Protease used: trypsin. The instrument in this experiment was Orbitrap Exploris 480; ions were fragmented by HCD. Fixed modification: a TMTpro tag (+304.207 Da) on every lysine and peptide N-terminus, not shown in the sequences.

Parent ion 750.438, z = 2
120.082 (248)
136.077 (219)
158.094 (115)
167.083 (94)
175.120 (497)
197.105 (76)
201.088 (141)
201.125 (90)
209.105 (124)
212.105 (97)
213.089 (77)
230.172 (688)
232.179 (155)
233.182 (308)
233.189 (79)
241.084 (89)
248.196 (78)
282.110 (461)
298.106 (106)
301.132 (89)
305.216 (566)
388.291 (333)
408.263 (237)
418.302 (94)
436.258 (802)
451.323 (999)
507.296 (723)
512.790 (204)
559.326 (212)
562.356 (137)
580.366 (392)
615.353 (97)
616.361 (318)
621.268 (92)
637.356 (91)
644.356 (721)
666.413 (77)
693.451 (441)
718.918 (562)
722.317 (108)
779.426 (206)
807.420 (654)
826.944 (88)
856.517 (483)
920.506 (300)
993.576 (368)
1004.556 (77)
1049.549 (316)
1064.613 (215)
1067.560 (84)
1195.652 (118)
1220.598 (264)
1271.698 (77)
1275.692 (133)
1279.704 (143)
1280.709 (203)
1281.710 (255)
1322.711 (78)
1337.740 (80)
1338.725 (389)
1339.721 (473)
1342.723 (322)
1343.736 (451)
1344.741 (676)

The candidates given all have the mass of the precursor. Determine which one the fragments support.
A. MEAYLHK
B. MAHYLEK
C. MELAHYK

Final answer: B, MAHYLEK.

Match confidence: 0.99
Peak identities: 451.323 [y1] | 580.366 [y2] | 693.451 [y3] | 856.517 [y4] | 993.576 [y5] | 1064.613 [y6] | 436.258 [b1] | 507.296 [b2] | 644.356 [b3] | 807.420 [b4] | 920.506 [b5] | 1049.549 [b6] | 562.356 [y2-18] | 408.263 [a1] | 616.361 [a3] | 779.426 [a4] | 209.105 [int AH] | 301.132 [int HY] | 136.077 [imm Y] | 305.216 [tag ion]